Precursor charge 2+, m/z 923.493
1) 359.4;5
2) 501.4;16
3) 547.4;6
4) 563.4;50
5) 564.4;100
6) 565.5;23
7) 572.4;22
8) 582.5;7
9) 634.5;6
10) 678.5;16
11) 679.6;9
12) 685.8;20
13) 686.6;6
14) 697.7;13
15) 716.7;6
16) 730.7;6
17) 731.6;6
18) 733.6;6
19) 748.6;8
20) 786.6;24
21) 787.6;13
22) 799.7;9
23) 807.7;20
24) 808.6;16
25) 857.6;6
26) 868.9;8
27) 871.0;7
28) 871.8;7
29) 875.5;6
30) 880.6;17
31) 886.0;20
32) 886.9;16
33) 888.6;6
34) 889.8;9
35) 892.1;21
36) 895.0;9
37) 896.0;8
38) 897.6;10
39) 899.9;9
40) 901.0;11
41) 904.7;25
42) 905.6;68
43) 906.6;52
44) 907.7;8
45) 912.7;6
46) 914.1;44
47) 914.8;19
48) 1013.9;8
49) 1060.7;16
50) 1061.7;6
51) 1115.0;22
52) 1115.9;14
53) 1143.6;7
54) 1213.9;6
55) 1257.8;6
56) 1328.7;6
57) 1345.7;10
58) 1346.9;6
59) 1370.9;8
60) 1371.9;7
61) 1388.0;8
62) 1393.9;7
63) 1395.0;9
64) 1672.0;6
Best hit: SELEC[Propionamide]VTNITLANVIR
Estimated probability: 85%
Not ruled out: none found
Modified residues: propionamide on C5; Molecular formula: C78H136N22O27S; Calculated monoisotopic mass: 1844.9666 Da; Share of listed intensity explained: 29%; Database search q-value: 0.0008; From protein: Actin-binding protein WASF2 (WASF2, Q9Y6W5); Protein positions: 23-38; Organism: Homo sapiens; Neutral mass: 1844.971 Da; Residues whose order the peaks leave open: S1-E4, T10-L11, N13-I15
Marked peaks: 501.4 = y4, 572.4 = y5, 685.8 = y6 or y12-18(2+), 786.6 = y7, 787.6 = y7 isotope, 899.9 = y8, 914.1 = precursor-18(2+), 1013.9 = y9, 1060.7 = b9, 1061.7 = b9 isotope, 1115.0 = y10, 1115.9 = y10 isotope, 1143.6 = b10-18, 1213.9 = y11, 1257.8 = b11-17, 1328.7 = b12-17, 1345.7 = b12, 1370.9 = y12-17, 1371.9 = y12-17 isotope, 1388.0 = y12, 1672.0 = b15

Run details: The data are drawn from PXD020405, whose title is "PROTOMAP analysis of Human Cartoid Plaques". Source organism: Homo sapiens. Sample details: material: carotid atherosclerotic plaque tissue; clinical group: carotid atherosclerosis; method: SDS-PAGE in-gel tryptic digest, label-free LC-MS/MS; fraction: gel band 7. Enzyme: trypsin. Fragmentation: CID. Fragment tolerance: 0.5 m/z.